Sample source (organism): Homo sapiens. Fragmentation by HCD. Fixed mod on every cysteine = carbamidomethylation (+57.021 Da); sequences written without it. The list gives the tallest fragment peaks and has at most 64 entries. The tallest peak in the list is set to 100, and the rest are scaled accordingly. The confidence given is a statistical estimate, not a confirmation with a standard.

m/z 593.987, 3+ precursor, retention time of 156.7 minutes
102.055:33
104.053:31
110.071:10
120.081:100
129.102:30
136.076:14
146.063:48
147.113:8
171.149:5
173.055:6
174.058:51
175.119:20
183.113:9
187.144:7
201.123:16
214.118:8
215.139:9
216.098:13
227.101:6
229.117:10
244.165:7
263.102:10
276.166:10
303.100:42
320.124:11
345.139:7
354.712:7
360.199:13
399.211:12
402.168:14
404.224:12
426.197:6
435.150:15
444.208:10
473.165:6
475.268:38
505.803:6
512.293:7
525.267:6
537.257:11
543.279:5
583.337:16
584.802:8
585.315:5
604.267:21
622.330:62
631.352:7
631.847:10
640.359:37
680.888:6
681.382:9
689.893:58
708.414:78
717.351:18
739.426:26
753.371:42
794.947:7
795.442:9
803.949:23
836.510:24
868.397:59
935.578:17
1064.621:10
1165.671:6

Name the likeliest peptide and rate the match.
#1 (+42.01)-MEVVNTEVKPVIHSR - 0.99

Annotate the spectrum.
102.055: imm E | 104.053: imm M | 110.071: imm H | 146.063: a1 | 174.058: b1 | 175.119: y1 | 201.123: int. EV-28 | 214.118: int. VN | 216.098: int. NT | 229.117: int. EV | 303.100: b2 | 345.139: int. NTE | 354.712: y6^2 | 399.211: y3 | 402.168: b3 | 444.208: int. VNTE | 512.293: y4 | 583.337: y10^2 | 631.352: y11-18^2 | 631.847: y11-17^2 | 640.359: y11^2 | 680.888: y12-18^2 | 681.382: y12-17^2 | 689.893: y12^2 | 708.414: y6 | 739.426: y13^2 | 794.947: y14-18^2 | 795.442: y14-17^2 | 803.949: y14^2 | 836.510: y7 | 935.578: y8 | 1064.621: y9 | 1165.671: y10

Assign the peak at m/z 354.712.
For m/z 354.712, the assignment is y6^2: the last 6 residues (PVIHSR), charge 2+.

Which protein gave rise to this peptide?
Doublecortin domain-containing protein 2 (DCDC2, Q9UHG0), residues 110 to 124.

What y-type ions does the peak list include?
y1, y3, y4, y6, y7, y8, y9, y10, y11, y12, y13 and y14.